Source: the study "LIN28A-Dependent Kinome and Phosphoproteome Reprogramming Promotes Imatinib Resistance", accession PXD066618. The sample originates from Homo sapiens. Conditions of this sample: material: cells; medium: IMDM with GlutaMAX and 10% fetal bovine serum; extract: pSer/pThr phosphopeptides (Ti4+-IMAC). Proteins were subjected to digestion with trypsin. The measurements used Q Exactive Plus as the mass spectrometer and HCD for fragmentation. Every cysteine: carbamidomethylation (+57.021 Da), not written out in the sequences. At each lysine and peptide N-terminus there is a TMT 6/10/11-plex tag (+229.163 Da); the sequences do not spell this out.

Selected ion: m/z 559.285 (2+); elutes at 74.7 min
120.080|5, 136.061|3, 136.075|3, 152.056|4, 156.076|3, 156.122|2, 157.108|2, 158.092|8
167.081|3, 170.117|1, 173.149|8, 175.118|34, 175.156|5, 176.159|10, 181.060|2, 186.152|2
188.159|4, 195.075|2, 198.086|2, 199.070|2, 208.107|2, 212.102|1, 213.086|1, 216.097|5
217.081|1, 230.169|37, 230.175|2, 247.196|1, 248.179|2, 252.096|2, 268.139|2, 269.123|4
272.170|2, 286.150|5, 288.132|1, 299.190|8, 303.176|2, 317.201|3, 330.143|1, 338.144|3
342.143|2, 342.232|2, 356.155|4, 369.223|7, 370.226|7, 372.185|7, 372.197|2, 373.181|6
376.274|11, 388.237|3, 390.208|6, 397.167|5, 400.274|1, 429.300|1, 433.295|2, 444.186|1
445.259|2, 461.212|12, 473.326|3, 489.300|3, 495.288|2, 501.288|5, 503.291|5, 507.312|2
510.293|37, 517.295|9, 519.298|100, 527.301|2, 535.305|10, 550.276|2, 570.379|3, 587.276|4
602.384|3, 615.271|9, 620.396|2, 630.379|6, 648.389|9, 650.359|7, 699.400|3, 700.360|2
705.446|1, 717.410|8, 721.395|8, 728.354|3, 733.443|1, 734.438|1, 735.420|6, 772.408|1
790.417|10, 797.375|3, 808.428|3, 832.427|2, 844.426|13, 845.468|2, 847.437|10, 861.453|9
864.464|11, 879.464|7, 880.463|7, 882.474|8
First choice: S(ph)AFLSQR
Match probability: 0.99
PTMs: phosphorylation on S1; Theoretical neutral mass: 1116.5532 Da; Backbone bonds with an ion: 6 of 6; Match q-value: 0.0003; Protein: Nuclear pore complex protein Nup214 (NUP214, P35658); Residues: 970-976; Organism: Homo sapiens; Residues the ladder does not order: none
Peak assignments:
* 120.080 = imm. F
* 157.108 = y1-H2O
* 158.092 = y1-NH3
* 175.118 = y1
* 230.169 = whole tag
* 286.150 = y2-NH3
* 303.176 = y2
* 370.226 = b2-H3PO4
* 372.197 = y3-H2O
* 373.181 = y3-NH3
* 390.208 = y3
* 397.167 = b1
* 503.291 = y4
* 510.293 = precursor-H3PO4++
* 517.295 = b3-H3PO4
* 550.276 = precursor-H2O++
* 587.276 = a3
* 615.271 = b3
* 630.379 = b4-H3PO4
* 650.359 = y5
* 700.360 = a4
* 717.410 = b5-H3PO4
* 721.395 = y6
* 728.354 = b4
* 797.375 = b5-H2O
* 845.468 = b6-H3PO4